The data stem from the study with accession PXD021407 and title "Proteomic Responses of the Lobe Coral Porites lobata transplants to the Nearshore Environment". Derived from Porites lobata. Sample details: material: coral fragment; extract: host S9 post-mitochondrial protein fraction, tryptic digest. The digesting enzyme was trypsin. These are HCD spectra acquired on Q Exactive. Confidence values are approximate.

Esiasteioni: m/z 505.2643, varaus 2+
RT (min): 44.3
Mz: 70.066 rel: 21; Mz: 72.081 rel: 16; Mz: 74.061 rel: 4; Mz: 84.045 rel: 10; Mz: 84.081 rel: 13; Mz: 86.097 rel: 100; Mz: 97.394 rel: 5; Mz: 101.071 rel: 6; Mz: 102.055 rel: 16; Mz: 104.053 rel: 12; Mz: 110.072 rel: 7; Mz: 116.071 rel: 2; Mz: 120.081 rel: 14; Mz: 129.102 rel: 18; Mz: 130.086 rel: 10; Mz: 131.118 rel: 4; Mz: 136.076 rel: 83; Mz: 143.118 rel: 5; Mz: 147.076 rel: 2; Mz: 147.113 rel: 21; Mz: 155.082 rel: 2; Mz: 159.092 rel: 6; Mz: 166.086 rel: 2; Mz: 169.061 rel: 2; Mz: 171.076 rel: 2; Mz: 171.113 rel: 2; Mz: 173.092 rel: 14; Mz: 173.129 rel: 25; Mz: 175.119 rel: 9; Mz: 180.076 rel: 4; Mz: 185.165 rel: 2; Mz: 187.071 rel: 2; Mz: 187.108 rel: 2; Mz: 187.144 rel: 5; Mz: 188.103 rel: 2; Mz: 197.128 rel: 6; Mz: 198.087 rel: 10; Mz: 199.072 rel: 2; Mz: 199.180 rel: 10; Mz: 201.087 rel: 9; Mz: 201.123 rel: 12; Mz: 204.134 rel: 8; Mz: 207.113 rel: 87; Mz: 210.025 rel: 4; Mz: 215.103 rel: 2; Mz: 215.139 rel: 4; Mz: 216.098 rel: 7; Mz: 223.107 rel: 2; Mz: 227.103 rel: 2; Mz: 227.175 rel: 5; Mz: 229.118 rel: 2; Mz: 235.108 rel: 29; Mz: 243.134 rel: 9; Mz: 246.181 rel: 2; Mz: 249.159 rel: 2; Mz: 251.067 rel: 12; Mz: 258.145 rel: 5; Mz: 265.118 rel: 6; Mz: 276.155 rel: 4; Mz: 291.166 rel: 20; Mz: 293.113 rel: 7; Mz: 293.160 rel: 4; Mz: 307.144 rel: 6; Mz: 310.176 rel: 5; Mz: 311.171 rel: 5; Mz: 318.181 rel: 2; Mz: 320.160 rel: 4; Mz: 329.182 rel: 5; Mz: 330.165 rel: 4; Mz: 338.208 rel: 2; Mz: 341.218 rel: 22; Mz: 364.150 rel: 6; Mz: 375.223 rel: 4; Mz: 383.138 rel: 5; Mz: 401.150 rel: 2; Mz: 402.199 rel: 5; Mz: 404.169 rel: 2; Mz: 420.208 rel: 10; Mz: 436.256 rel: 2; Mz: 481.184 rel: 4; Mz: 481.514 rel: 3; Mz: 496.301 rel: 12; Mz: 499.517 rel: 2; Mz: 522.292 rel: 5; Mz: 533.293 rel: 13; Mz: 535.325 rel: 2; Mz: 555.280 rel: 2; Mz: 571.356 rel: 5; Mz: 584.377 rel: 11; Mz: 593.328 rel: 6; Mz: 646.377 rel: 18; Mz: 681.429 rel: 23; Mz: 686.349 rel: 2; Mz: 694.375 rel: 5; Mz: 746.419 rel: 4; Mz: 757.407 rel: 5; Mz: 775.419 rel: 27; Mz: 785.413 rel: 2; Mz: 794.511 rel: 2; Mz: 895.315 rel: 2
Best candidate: AYELLESGK (prob. 0.99)
Modifications: none
Formula: C45H72N10O16
Calculated mass: 1008.5128 Da
Precursor mass error: +1.3 ppm
Explained intensity: 57%
Bond coverage: 7 of 8
Species: Porites lobata
Measured neutral mass: 1008.514 Da
Stretches of unproven order: A1-Y2
Assignments: 86.097: L/I immonium | 207.113: a(2) | 136.076: Y immonium | 235.108: b(2) | 775.419: y(7) | 147.113: y(1) | 291.166: y(3) | 129.102: y(1)-H2O | 646.377: y(6) | 102.055: E immonium | 84.081: K-NH3 immonium | 533.293: y(5) | 199.180: internal-LL-CO | 420.208: y(4) | 84.045: E-H2O immonium | 130.086: y(1)-NH3 | 243.134: internal-EL | 204.134: y(2) | 293.113: internal-YE | 265.118: internal-YE-CO | 364.150: b(3) | 227.175: internal-LL | 258.145: y(5)-H2O^2+ | 402.199: y(4)-H2O | 757.407: y(7)-H2O | 330.165: internal-LES | 215.139: internal-EL-CO | 187.108: y(2)-NH3
Probable co-eluting peptide: EGMTAFVEK (2+, m/z 506.24): 187.071: b(2) | 276.155: y(2) | 375.223: y(3) | 522.292: y(4) | 593.328: y(5) | 694.375: y(6)